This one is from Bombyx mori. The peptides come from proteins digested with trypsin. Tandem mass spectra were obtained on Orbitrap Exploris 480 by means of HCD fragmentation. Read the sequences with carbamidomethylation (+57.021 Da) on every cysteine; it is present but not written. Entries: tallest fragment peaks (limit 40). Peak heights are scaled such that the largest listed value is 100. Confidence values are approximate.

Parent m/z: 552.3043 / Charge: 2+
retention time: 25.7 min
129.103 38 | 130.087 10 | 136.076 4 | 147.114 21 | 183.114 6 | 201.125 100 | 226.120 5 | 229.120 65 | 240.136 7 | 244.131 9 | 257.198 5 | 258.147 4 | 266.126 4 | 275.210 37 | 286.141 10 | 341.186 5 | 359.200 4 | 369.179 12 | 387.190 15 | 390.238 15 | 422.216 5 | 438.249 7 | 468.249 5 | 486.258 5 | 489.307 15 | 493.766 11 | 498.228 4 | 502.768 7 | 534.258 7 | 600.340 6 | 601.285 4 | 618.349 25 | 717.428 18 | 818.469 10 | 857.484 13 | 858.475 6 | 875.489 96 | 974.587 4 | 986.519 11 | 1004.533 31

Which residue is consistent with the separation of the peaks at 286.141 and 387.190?
The spacing of 101.049 matches threonine (T), whose residue mass is 101.048.

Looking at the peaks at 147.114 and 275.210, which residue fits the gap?
That is a gap of 128.096, so it matches lysine (K) (residue mass 128.095).

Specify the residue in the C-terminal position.
K, lysine.

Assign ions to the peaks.
y1 at 147.114, y2 at 275.210, y3 at 390.238, y4 at 489.307, y5 at 618.349, y7 at 818.469, y8 at 875.489, y8 2+ at 438.249, y9 at 1004.533, y9 2+ at 502.768, b2 at 229.120, b3 at 286.141, b4 at 387.190, b5 at 486.258, y1-H2O at 129.103, y1-NH3 at 130.087, y2-H2O at 257.198, y5-H2O at 600.340, y8-H2O at 857.484, y9-H2O at 986.519, y9-H2O 2+ at 493.766, b4-H2O at 369.179, b5-H2O at 468.249, a2 at 201.125, a3 at 258.147, int(DK) at 244.131

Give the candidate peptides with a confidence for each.
VEGTVEVDKK [99%]

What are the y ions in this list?
y1, y2, y3, y4, y5, y7, y8 and y9.

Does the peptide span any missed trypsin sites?
1, namely after K9.